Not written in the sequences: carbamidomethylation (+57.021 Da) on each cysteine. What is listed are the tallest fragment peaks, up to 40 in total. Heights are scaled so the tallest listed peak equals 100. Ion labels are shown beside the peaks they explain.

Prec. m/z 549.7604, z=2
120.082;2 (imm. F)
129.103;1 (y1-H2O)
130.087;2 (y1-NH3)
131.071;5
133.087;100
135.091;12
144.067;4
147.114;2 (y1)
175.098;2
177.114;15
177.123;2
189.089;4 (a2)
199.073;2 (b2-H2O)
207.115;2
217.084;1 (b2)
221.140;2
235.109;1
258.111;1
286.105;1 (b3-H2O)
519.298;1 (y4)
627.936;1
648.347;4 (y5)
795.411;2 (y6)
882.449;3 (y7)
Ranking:
#1 DTSFEQMIK, 90%
Chemical formula: C47H75N11O17S
Theoretical neutral mass: 1097.5063 Da
Precursor mass error: -0.1 ppm
Intensity explained: 15%
Protein's organism: Trichoplusia ni
Precursor neutral mass: 1097.506 Da
Order not shown by the fragments: D1-T2, Q6-I8

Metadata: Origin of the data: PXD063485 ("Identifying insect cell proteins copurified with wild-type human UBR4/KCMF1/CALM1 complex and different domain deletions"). Organism: Trichoplusia ni. Recorded for this sample: strain: High Five cells; material: purified recombinant human UBR4/KCMF1/CALM1 complex with copurified insect proteins; extract: HisTrap affinity and size-exclusion purification. Proteins were cut into peptides with trypsin. The fragmentation method was HCD, and the measurements were made on Orbitrap Exploris 480.